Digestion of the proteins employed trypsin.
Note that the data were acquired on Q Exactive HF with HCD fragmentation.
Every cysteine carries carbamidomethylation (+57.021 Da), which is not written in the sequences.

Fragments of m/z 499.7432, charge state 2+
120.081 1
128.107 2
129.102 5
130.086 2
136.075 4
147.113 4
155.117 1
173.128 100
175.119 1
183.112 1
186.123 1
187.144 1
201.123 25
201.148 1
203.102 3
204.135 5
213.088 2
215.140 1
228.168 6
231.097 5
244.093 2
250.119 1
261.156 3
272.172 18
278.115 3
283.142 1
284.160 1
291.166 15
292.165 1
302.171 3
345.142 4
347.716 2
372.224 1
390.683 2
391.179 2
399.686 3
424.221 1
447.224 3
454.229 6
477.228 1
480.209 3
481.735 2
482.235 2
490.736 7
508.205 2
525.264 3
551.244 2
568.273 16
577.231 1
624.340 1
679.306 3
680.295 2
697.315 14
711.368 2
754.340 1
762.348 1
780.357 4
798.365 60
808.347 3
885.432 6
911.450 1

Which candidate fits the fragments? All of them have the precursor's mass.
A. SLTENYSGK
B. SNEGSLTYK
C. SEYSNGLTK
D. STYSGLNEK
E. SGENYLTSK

It is A, SLTENYSGK. Matched ions (b and y): 11 for A, 2 for B, 2 for C, 2 for D and 2 for E.

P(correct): 99%
Peak identities: 129.102 [y1-H2O], 130.086 [y1-NH3], 136.075 [immonium Y], 147.113 [y1], 173.128 [a2], 183.112 [b2-H2O], 186.123 [y2-H2O], 187.144 [LT-CO internal], 201.123 [b2], 203.102 [TE-CO internal], 204.135 [y2], 213.088 [TE-H2O internal], 215.140 [LT internal], 231.097 [TE internal], 244.093 [EN internal], 250.119 [NY-CO internal], 278.115 [NY internal], 284.160 [b3-H2O], 291.166 [y3], 302.171 [b3], 345.142 [TEN internal], 390.683 [y7-H2O 2+], 399.686 [y7 2+], 447.224 [y8-H2O 2+], 454.229 [y4], 490.736 [parent-H2O 2+], 508.205 [TENY internal], 551.244 [y5-NH3], 568.273 [y5], 679.306 [y6-H2O], 680.295 [y6-NH3], 697.315 [y6], 780.357 [y7-H2O], 798.365 [y7], 911.450 [y8]